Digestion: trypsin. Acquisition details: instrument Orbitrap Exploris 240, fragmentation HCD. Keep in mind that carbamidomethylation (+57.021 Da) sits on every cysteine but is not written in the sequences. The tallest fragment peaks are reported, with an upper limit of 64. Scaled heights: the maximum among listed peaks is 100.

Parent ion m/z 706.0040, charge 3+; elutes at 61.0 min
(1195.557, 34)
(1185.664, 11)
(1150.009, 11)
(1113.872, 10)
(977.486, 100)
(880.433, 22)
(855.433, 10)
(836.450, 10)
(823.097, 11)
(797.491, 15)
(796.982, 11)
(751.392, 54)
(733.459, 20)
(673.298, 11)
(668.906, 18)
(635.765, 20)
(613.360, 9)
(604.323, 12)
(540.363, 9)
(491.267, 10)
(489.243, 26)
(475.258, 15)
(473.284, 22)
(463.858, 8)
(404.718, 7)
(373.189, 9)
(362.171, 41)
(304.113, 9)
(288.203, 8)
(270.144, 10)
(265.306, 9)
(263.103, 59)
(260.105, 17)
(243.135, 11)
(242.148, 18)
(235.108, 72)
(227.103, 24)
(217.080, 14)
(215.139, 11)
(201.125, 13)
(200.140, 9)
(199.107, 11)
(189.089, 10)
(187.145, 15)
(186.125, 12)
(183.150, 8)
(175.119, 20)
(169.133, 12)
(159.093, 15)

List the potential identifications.
DFVLMDTVSMPEFMANLR
Match probability: 99%
Other possibilities: nothing close

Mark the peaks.
175.119 (y1), 288.203 (y2), 473.284 (y4), 604.323 (y5), 751.392 (y6), 880.433 (y7), 977.486 (y8), 489.243 (y8^2), 1195.557 (y10), 263.103 (b2), 362.171 (b3), 475.258 (b4), 235.108 (a2), 189.089 (internal-DT-CO), 199.107 (internal-PE-CO), 201.125 (internal-TV), 217.080 (internal-DT), 227.103 (internal-PE), 491.267 (internal-FVLM)

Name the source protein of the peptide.
Unconventional myosin-Id (MYO1D, O94832), residues 13 to 30.

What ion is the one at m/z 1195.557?
The peak at m/z 1195.557 comes from y10, that is, the last 10 residues (SMPEFMANLR), charge 1+.

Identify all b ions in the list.
b2, b3 and b4.